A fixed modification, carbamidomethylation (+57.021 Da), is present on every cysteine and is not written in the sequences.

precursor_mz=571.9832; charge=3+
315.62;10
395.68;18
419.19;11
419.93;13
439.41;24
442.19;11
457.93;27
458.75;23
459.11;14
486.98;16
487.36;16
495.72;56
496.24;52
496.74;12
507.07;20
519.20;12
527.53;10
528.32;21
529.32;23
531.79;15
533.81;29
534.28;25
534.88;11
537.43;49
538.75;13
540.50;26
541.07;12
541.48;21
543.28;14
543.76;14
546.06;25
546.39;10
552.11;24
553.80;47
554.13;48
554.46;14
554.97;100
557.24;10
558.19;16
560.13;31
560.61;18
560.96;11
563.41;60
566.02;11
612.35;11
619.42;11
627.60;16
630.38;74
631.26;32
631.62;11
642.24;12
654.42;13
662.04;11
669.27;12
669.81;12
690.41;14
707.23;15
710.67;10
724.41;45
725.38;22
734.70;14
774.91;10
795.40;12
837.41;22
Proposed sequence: LNALQALLSCPTGSIR (very likely, 90%)
Molecular formula: C73H128N22O23S; Matched intensity: 19%; Bond coverage: 3 of 15; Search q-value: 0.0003; Neutral mass: 1712.928 Da; Residues whose order the peaks leave open: L1-L7, S9-C10, P11-R16
Ions assigned: 439.41 is y8++ | 495.72 is y9++ | 630.38 is y6 | 631.26 is y6 iso1 | 724.41 is b7 | 725.38 is b7 iso1 | 837.41 is b8

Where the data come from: Sample: Arabidopsis thaliana. The sample: strain: Col-0; material: seedlings; time: 12 days growth; extract: Strep-Tactin affinity purification of TST-AGO1 complexes. Digestion was done with trypsin. Mass spectrometer Orbitrap Fusion, fragmentation CID. Fragment m/z values are accurate only to about 0.5.